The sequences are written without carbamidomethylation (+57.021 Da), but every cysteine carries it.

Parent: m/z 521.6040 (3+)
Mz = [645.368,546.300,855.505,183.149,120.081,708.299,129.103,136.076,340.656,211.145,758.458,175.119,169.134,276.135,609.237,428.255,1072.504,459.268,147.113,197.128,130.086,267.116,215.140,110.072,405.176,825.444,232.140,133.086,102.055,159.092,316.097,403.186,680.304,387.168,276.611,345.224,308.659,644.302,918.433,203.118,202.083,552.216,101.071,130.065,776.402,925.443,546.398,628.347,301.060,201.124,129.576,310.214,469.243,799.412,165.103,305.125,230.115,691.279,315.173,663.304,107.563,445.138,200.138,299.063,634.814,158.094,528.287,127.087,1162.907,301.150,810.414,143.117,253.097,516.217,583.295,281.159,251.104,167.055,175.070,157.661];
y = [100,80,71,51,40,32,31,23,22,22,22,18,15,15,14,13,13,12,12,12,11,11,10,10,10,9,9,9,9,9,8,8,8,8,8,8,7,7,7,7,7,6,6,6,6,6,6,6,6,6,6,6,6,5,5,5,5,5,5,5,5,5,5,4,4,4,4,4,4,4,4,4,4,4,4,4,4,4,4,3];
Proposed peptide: FQEM(+15.99)GVPIVSNIGR (secure)
Molecular formula: C68H111N19O21S
Calculated mass: 1561.7923 Da
Share of listed intensity explained: 64%
Backbone bonds with an ion: 12 of 13
Protein match: Small ribosomal subunit protein bS1m (MRP51, Q02950)
Precursor neutral mass: 1561.790 Da
Order not fixed by the main ion series: F1-Q2
Fragment ions: 101.07 Q immonium, 102.06 E immonium, 120.08 F immonium, 158.09 y1-17, 169.13 internal-VP-28, 175.12 y1, 183.15 internal-PI-28, 197.13 internal-VP, 202.08 internal-SN, 211.15 internal-PI, 232.14 y2, 276.14 b2, 301.15 internal-VSN, 310.21 internal-VPI, 345.22 y3, 387.17 b3-18, 405.18 b3, 428.26 y8^2, 459.27 y4, 528.29 y5-18, 546.30 y5, 552.22 b4, 609.24 b5, 628.35 y6-17, 644.30 b6-64, 645.37 y6, 680.30 a6, 691.28 b6-17, 708.30 b6, 758.46 y7, 855.51 y8, 918.43 b8

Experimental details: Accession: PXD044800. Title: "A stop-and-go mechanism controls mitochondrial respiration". Organism of origin: Saccharomyces cerevisiae. Sample details: material: mitochondria. Proteolytic enzyme: trypsin. MS/MS acquired on Orbitrap Exploris 480.